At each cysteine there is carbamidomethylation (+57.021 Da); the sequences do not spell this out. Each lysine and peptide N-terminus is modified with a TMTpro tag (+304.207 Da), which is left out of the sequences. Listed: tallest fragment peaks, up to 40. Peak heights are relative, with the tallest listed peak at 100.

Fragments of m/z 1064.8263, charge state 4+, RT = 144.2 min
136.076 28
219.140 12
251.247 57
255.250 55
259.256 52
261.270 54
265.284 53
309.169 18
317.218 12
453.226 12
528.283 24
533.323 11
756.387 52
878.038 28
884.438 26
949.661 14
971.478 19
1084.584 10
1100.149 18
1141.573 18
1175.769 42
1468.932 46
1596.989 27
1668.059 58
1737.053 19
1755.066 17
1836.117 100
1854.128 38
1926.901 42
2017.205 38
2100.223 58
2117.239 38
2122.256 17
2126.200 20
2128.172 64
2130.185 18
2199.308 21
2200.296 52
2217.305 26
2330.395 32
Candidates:
  VKIPEPPVQASVYTVIPDSQTQEGLSGAPMPGAAGR (0.90)
Molecular formula: C176[13C]14H309N45[15N]4O58S
Calculated monoisotopic mass: 4255.2808 Da
Error: -1.1 ppm
Share of listed intensity explained: 62%
Cleavages seen: 15 of 35
Peak assignments: 1836.117 is b12-H2O, 2100.223 is b14-H2O, 1668.059 is b10, 756.387 is y8, 2200.296 is b15-NH3, 1468.932 is b8, 1175.769 is b5, 1926.901 is y20, 2017.205 is b13, 1854.128 is b12, 2330.395 is b16, 136.076 is imm Y, 878.038 is b11 2+, 1596.989 is b9, 884.438 is y10, 2217.305 is b15, 528.283 is y6, 2199.308 is b15-H2O, 1737.053 is b11-H2O, 971.478 is y11, 1100.149 is b15-H2O 2+, 1141.573 is y13, 1755.066 is b11, 949.661 is b3

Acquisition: The specimen is from Cricetulus griseus. Experimental condition: run type: fraction series; strain: CHO-K1 GS; material: cells; extract: tryptic peptides, high pH reversed-phase fraction; fraction: fraction 3. Peptides were generated by digestion with trypsin. These spectra were measured on timsTOF Pro.